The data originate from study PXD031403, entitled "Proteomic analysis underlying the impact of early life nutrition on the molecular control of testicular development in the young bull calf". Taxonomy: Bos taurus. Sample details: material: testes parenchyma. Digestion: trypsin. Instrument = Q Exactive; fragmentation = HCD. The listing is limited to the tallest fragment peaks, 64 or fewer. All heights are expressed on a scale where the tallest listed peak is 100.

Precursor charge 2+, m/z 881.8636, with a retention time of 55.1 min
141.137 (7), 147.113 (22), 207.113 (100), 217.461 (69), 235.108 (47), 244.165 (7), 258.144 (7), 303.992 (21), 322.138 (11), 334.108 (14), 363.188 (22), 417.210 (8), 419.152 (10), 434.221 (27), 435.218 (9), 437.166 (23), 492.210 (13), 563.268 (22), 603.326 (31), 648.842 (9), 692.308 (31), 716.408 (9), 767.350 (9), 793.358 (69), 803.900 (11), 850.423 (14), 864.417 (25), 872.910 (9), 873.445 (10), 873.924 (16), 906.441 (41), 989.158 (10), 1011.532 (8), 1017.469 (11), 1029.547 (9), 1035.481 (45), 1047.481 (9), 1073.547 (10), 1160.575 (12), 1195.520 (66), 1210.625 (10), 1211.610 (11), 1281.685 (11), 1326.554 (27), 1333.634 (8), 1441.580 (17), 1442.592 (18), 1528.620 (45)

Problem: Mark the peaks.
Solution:
147.113,y1
207.113,a2
235.108,b2
258.144,y2-H2O
322.138,b3
334.108,int SDM
363.188,y3
419.152,b4-H2O
434.221,y4
437.166,b4
563.268,y5
692.308,y6
793.358,y7
906.441,y8
1017.469,y9-H2O
1035.481,y9
1195.520,y10
1326.554,y11
1441.580,y12
1442.592,y12 13C
1528.620,y13

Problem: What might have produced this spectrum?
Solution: AYSDMC[Carbamidomethyl]ELTEEASEK 0.99

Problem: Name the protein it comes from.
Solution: Regulator of microtubule dynamics protein 3 (RMDN3, Q1JQC5), residues 284 to 298.